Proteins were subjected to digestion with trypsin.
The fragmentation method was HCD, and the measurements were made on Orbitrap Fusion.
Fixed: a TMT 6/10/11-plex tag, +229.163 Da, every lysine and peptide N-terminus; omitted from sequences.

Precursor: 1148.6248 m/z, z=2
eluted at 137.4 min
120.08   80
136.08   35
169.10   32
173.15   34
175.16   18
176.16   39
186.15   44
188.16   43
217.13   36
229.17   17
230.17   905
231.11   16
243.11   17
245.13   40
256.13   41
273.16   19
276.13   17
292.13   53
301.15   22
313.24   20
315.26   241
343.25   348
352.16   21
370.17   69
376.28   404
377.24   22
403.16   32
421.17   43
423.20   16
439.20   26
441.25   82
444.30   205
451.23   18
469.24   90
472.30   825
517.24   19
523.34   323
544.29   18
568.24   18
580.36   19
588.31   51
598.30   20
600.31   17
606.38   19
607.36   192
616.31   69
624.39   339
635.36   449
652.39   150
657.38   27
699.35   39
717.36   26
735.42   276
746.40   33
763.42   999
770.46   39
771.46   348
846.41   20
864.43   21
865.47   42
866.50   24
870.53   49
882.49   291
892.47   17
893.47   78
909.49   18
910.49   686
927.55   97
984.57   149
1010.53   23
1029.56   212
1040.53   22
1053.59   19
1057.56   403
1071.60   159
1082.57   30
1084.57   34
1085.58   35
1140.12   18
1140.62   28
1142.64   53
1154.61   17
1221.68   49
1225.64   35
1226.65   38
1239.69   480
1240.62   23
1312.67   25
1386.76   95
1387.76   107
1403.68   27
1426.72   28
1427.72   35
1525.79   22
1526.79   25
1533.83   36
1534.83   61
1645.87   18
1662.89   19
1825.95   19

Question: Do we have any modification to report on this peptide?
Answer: Modifications to report: none.

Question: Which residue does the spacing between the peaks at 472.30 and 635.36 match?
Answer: The gap equals 163.06 and corresponds to tyrosine (Y), which has a residue mass of 163.06.

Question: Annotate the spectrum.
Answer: 376.28 = y1+ | 523.34 = y2+ | 624.39 = y3+ | 771.46 = y4+ | 870.53 = y5+ | 927.55 = y6+ | 984.57 = y7+ | 1071.60 = y8+ | 1142.64 = y9+ | 1239.69 = y10+ | 1386.76 = y11+ | 1533.83 = y12+ | 343.25 = b1+ | 472.30 = b2+ | 635.36 = b3+ | 763.42 = b4+ | 910.49 = b5+ | 1057.56 = b6+ | 1154.61 = b7+ | 1225.64 = b8+ | 1312.67 = b9+ | 1426.72 = b11+ | 1525.79 = b12+ | 606.38 = y3-H2O+ | 1053.59 = y8-H2O+ | 1221.68 = y10-H2O+ | 892.47 = b5-H2O+ | 1040.53 = b6-NH3+ | 315.26 = a1+ | 444.30 = a2+ | 607.36 = a3+ | 735.42 = a4+ | 882.49 = a5+ | 1029.56 = a6+ | 1140.12 = parent-NH3++ | 169.10 = internal-PA | 217.13 = internal-FP-CO | 245.13 = internal-FP | 256.13 = internal-PAS | 276.13 = internal-QF | 292.13 = internal-YQ | 301.15 = internal-SGGV | 370.17 = internal-PASGG | 403.16 = internal-EYQ-H2O | 421.17 = internal-EYQ | 423.20 = internal-QFF | 439.20 = internal-YQF | 469.24 = internal-PASGGV | 568.24 = internal-EYQF | 120.08 = imm. F | 136.08 = imm. Y | 230.17 = whole tag | 1140.62 = parent-NH3++ M+1 | 1226.65 = b8+ M+1 | 1387.76 = y11+ M+1 | 1427.72 = b11+ M+1 | 1526.79 = b12+ M+1 | 1534.83 = y12+ M+1

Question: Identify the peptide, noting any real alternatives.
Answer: LEYQFFPASGGVFTFK - 99%

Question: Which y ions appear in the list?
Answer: y1, y2, y3, y4, y5, y6, y7, y8, y9, y10, y11 and y12.

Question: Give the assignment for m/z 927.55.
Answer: m/z 927.55 corresponds to y6+, i.e. the last 6 residues (GVFTFK), charge 1+.